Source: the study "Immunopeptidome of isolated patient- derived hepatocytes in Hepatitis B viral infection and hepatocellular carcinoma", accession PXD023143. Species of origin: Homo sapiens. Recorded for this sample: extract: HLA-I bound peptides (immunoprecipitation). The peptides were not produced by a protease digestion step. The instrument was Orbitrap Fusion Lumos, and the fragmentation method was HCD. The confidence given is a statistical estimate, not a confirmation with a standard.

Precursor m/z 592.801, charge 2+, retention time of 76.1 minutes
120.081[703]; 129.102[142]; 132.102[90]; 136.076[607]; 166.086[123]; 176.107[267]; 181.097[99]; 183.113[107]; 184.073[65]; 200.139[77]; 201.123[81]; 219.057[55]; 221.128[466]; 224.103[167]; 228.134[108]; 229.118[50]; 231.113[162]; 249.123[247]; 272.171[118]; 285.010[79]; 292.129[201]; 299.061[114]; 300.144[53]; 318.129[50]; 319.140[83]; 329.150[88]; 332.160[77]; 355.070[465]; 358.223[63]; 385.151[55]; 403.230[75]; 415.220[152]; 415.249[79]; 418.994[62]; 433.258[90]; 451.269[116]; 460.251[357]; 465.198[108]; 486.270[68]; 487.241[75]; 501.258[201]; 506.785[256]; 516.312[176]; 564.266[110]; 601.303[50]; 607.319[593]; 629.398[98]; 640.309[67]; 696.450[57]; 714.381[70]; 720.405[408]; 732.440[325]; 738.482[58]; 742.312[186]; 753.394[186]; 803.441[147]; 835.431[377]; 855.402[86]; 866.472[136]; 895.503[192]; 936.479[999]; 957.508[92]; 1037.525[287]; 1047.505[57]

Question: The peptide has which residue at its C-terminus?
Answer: Leucine or isoleucine, symbol L/I.

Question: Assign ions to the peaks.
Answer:
  132.102 y1
  403.230 y3
  460.251 y4
  607.319 y5
  720.405 y6
  835.431 y7
  936.479 y8
  1037.525 y9
  249.123 b2
  465.198 b4
  229.118 y2-H2O
  231.113 b2-H2O
  332.160 b3-H2O
  221.128 a2
  318.129 TTD internal
  120.081 imm(F)

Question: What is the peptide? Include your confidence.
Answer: FTTDLFGRDL (99%)

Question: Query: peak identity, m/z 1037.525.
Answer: That's y9 at m/z 1037.525, in other words the last 9 residues (TTDLFGRDL), charge 1+.

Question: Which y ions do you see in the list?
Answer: y1, y3, y4, y5, y6, y7, y8 and y9.

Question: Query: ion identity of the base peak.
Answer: The m/z 936.479 peak is y8, meaning the last 8 residues (TDLFGRDL), charge 1+.